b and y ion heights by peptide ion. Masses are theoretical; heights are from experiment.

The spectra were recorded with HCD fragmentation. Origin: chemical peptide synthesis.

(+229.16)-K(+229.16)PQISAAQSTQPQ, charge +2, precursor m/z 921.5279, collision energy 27
147.076: 4 y1
244.129: 56 y2
372.188: 3 y3
560.267: 1 y5
577.869: 2 b7++
587.428: 12 b1
641.898: 8 b8++
685.414: 7 b9++
688.326: 1 y6
735.938: 12 b10++
799.967: 100 b11++
848.493: 2 b12++
925.624: 3 b4
1083.693: 2 b6
1154.730: 3 b7
1255.628: 2 y12
1282.788: 3 b8
1369.820: 2 b9
1470.868: 3 b10
1598.927: 11 b11

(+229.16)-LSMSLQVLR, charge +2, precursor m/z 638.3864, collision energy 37
175.119: 100 y1
288.203: 13 y2
343.254: 29 b1
358.227: 2 y6++
387.271: 8 y3
430.286: 27 b2
515.330: 6 y4
561.327: 31 b3
628.414: 5 y5
648.359: 92 b4

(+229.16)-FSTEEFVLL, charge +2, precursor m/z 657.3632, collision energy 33
132.102: 3 y1
245.186: 31 y2
377.239: 3 b1
464.271: 2 b2
565.318: 4 b3
694.361: 13 b4
823.404: 89 b5
970.472: 100 b6
1069.540: 51 b7
1182.624: 3 b8

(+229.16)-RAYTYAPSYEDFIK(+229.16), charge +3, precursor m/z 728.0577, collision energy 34
361.213: 5 b4++
376.276: 100 y1
386.271: 2 b1
442.745: 19 b5++
478.264: 44 b6++
489.360: 58 y2
526.790: 19 b7++
570.306: 42 b8++
614.327: 10 y8++
636.428: 49 y3
649.845: 3 y9++
651.838: 13 b9++
716.359: 26 b10++
721.419: 10 b4
751.455: 45 y4
773.872: 64 b11++
847.407: 9 b12++
880.498: 29 y5
884.483: 14 b5
955.520: 36 b6
1043.561: 8 y6
1130.593: 10 y7
1139.605: 8 b8
1227.646: 8 y8
1298.683: 3 y9
1546.738: 3 b11

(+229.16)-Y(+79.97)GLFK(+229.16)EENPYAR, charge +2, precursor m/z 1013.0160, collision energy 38
175.119: 95 y1
246.156: 23 y2
473.200: 31 b1
506.272: 100 y4
530.221: 14 b2
620.315: 88 y5
638.841: 9 b6++
643.305: 20 b3
703.362: 14 b7++
748.409: 8 y10++
749.358: 52 y6
760.384: 48 b8++
776.920: 19 y11++
790.374: 14 b4
808.910: 14 b9++
878.400: 36 y7
890.442: 27 b10++
925.960: 17 b11++
1147.632: 13 b5
1235.658: 15 y8
1276.674: 17 b6
1382.727: 14 y9
1405.717: 12 b7
1519.760: 21 b8
1552.832: 19 y11
1850.913: 18 b11

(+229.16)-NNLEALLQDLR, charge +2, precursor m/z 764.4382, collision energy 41
175.119: 28 y1
288.203: 100 y2
344.213: 14 b1
403.230: 3 y3
458.256: 18 b2
531.289: 2 y4
571.340: 12 b3
644.373: 3 y5
700.383: 29 b4
757.457: 3 y6
771.420: 37 b5
828.494: 10 y7
884.504: 22 b6
957.536: 5 y8
997.588: 6 b7
1070.620: 4 y9
1125.646: 1 b8
1184.663: 4 y10
1240.673: 7 b9

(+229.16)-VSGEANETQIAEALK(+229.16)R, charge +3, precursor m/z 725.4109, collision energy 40
175.119: 72 y1
323.234: 3 y3++
329.239: 55 b1
358.753: 28 y4++
416.271: 25 b2
423.274: 4 y5++
458.793: 8 y6++
473.292: 22 b3
515.335: 29 y7++
532.377: 9 y2
579.364: 8 y8++
602.335: 100 b4
629.888: 18 y9++
645.461: 5 y3
673.372: 81 b5
694.409: 5 y10++
716.498: 32 y4
751.430: 6 y11++
786.949: 13 y12++
787.415: 75 b6
845.541: 20 y5
851.470: 3 y13++
879.981: 6 y14++
916.578: 44 y6
923.497: 21 y15++
1017.505: 26 b8
1029.662: 39 y7
1145.564: 23 b9
1157.720: 18 y8
1258.768: 20 y9
1329.685: 3 b11
1387.811: 8 y10
1458.727: 4 b12
1501.854: 8 y11
1529.765: 3 b13
1572.891: 5 y12